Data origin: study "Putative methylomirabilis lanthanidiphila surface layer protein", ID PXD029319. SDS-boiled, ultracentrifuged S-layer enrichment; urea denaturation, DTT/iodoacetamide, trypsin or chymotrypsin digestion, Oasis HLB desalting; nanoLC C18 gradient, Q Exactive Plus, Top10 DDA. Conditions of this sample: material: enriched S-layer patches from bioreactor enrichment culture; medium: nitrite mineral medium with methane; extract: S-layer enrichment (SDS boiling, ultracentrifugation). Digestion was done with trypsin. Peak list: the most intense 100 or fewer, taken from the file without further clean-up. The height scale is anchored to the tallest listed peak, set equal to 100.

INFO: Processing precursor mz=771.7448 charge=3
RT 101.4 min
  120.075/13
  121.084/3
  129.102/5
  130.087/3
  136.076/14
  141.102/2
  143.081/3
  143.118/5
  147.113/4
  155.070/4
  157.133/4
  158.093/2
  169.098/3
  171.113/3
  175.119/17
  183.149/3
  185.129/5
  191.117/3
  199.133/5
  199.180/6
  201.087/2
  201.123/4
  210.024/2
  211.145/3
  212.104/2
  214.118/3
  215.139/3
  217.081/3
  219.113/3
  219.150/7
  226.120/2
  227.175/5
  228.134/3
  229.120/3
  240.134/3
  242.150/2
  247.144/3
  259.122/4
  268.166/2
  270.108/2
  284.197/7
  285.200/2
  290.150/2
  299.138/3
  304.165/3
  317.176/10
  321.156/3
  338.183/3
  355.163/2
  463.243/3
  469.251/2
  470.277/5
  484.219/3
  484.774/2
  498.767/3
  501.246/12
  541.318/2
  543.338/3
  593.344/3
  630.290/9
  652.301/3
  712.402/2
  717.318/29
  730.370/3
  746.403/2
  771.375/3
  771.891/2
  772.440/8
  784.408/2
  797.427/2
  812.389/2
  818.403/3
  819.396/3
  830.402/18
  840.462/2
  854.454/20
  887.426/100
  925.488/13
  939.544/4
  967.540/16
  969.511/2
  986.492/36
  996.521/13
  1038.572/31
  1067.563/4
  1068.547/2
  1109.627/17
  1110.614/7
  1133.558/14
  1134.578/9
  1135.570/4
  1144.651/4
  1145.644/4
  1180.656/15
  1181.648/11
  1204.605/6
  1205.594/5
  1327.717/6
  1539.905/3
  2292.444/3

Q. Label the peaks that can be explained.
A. 136.076: immonium Y | 143.081: int(AA) | 143.118: int(GL-28) | 157.133: a2 | 158.093: y1-17 | 171.113: int(GL) | 175.119: y1 | 185.129: b2 | 191.117: int(AF-28) | 201.123: int(LS) | 214.118: int(AAA) | 217.081: int(SE) | 219.113: int(AF) | 219.150: int(FV-28) | 228.134: int(GGL) | 242.150: int(GLA) | 247.144: int(FV) | 290.150: int(AAF) | 304.165: int(FVG) | 321.156: y2-17 | 338.183: y2 | 484.219: y3-17 | 501.246: y3 | 593.344: b6 | 630.290: y4 | 717.318: y5 | 730.370: y13(2+) | 797.427: b8 | 812.389: y6-18 | 830.402: y6 | 854.454: b9 | 887.426: y7 | 939.544: a10 | 967.540: b10 | 986.492: y8 | 1038.572: b11 | 1109.627: b12 | 1133.558: y9 | 1180.656: b13 | 1204.605: y10 | 1327.717: b14

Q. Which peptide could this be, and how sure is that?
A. IALSHAFGGLAAAFVGISEYYR, 0.99

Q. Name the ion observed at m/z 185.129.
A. The peak at m/z 185.129 belongs to b2, i.e. the first 2 residues (IA), charge 1+.

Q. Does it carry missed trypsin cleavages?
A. There are none.

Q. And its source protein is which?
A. NAD(P) transhydrogenase subunit beta (MELA_03047, A0A564ZPR8), residues 87 to 108.

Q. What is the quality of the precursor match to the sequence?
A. The m/z should be 771.7391 in theory, so the error is +7.4 ppm.